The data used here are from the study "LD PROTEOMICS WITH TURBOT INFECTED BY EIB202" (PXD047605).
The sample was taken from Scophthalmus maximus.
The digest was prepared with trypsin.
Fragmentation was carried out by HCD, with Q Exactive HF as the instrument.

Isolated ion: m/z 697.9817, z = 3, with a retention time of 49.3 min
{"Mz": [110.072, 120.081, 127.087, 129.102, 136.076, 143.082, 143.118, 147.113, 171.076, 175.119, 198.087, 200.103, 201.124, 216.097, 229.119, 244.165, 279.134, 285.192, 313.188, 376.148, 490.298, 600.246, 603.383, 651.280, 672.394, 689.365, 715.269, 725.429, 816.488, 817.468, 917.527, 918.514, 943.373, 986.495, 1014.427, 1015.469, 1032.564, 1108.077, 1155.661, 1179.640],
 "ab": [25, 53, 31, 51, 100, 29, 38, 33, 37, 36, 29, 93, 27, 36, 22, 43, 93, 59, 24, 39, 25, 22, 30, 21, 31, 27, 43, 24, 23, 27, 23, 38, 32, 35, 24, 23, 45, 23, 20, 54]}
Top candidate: AAGIPYDVQYADIDYM(ox)DR
Reliability: 90%
Mods: oxidation on M16 | Chemical formula: C92H134N22O32S | Calculated monoisotopic mass: 2090.9255 Da | Matched intensity: 32% | Bonds covered: 7 of 17 | Precursor neutral mass: 2090.923 Da | Order not shown by the fragments: P5-Y10, A11-I13, Y15-D17
Ion assignments:
136.076 → imm Y
143.082 → b2
175.119 → y1
200.103 → b3
285.192 → a4
313.188 → b4
376.148 → internal PYD
600.246 → y4
715.269 → y5
1014.427 → y8